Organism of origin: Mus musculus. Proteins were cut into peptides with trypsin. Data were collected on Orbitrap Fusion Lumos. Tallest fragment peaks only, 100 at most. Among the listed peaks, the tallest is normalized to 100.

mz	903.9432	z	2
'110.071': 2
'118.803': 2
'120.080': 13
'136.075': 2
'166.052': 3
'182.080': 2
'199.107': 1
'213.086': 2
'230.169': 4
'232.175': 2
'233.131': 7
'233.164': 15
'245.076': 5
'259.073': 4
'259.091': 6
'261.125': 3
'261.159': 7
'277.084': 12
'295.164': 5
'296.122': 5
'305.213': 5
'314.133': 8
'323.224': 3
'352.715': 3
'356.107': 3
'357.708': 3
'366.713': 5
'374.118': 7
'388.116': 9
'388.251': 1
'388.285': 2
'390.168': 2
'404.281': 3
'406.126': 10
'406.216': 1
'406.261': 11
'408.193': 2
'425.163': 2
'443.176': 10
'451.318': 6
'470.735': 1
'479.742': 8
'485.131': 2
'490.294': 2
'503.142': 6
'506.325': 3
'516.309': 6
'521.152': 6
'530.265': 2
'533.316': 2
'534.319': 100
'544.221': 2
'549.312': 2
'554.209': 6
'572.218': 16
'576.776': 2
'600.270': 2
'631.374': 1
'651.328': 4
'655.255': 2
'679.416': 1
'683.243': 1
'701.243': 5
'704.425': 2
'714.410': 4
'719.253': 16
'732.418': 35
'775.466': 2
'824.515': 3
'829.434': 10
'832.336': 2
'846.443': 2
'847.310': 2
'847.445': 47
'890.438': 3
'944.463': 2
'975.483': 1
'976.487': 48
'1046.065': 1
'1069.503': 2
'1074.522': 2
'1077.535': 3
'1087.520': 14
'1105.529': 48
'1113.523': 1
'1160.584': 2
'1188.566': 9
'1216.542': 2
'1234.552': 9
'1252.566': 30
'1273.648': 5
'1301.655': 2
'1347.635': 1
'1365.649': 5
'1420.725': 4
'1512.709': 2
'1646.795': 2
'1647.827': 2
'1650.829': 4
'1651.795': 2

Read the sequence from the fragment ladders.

With m/z 903.9432 and charge 2+, the precursor has a neutral mass of 1805.872 Da.

Reading the b ions from the N-terminus, with a proton (1.007) as the start:
b1 406.261: +405.254 = T with the terminal +304.21
b2 534.319: +128.058 = Q
b3 631.374: +97.055 = P
b4 732.418: +101.044 = T
b5 847.445: +115.027 = D
b6 976.487: +129.042 = E
b7 1105.529: +129.042 = E
b8 1252.566: +147.037 = M(+15.99)
b9 1365.649: +113.083 = L/I
b10 1512.709: +147.060 = F
Last b ion to MH+ minus water: 276.16 = possibly L/I + Y (order not shown)

Reading, N- to C-terminus: [TMTpro]-TQPTDEEM[Oxidation]LF[gap 276.16] (unresolved stretches are given as masses). L stands for leucine or isoleucine, which have the same mass.

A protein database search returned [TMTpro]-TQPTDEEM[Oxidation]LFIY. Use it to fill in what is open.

- IY: calculated 276.147, observed 276.16
Its calculated mass is 1805.872 Da, and the precursor gives 1805.872.

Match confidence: 99%
Peak identities: 182.080: y1; 295.164: y2; 406.261: b1; 534.319: b2; 631.374: b3; 732.418: b4; 847.445: b5; 976.487: b6; 1105.529: b7; 1252.566: b8; 1365.649: b9; 1512.709: b10; 516.309: b2-H2O; 714.410: b4-H2O; 829.434: b5-H2O; 1087.520: b7-H2O; 1188.566: b8-CH4SO; 1234.552: b8-H2O; 1301.655: b9-CH4SO; 1347.635: b9-H2O; 506.325: a2; 704.425: a4; 1077.535: a7; 199.107: int(PT); 233.131: int(M[Oxidation]L-CO); 233.164: int(LF-CO); 245.076: int(DE); 259.073: int(EM[Oxidation]-H2O); 259.091: int(EE); 261.125: int(M[Oxidation]L); 261.159: int(LF); 277.084: int(EM[Oxidation]); 296.122: int(PTD-H2O); 314.133: int(PTD); 356.107: int(DEE-H2O); 374.118: int(DEE); 388.116: int(EEM[Oxidation]-H2O); 390.168: int(EM[Oxidation]L); 406.126: int(EEM[Oxidation]); 408.193: int(M[Oxidation]LF); 443.176: int(PTDE); 521.152: int(DEEM[Oxidation]); 572.218: int(PTDEE); 719.253: int(PTDEEM[Oxidation]); 120.080: imm. F; 136.075: imm. Y; 305.213: tag ion